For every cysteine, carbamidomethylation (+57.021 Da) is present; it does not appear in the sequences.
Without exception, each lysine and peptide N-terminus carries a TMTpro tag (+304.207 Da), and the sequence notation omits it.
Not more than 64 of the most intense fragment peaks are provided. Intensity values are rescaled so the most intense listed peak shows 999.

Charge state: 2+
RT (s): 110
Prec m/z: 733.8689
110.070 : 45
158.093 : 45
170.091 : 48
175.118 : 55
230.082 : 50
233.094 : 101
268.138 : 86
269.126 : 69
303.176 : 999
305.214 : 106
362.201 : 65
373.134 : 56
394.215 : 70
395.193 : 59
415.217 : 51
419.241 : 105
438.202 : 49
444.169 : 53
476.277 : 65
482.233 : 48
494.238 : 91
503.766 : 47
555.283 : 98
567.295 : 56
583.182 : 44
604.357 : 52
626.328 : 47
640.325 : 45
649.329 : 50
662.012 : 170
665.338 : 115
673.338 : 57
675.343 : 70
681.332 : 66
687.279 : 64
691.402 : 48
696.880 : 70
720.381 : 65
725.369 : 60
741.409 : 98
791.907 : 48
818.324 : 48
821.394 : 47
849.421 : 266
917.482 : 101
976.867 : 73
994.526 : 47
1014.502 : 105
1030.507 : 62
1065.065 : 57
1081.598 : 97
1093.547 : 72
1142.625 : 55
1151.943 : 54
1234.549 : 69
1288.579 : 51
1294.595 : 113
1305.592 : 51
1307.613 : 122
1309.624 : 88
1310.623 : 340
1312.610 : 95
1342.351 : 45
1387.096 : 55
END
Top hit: NGNMAGISDQR
ID confidence: 0.99
PTMs: only the fixed ones | Monoisotopic mass: 1465.7268 Da | Share of listed intensity explained: 28% | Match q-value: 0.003
Peak assignments:
175.118  y1 +R
303.176  y2 +Q
675.343  y6
476.277  b2 +NG
849.421  b6
158.093  y1-NH3
305.214  tag ion

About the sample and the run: Sample: Homo sapiens. The sample: run type: fraction series; material: spinal cord tissue; extract: high-pH reversed-phase peptide fraction; fraction: 55. Peptides were generated by digestion with trypsin. Mass spectrometer Orbitrap Astral, fragmentation HCD.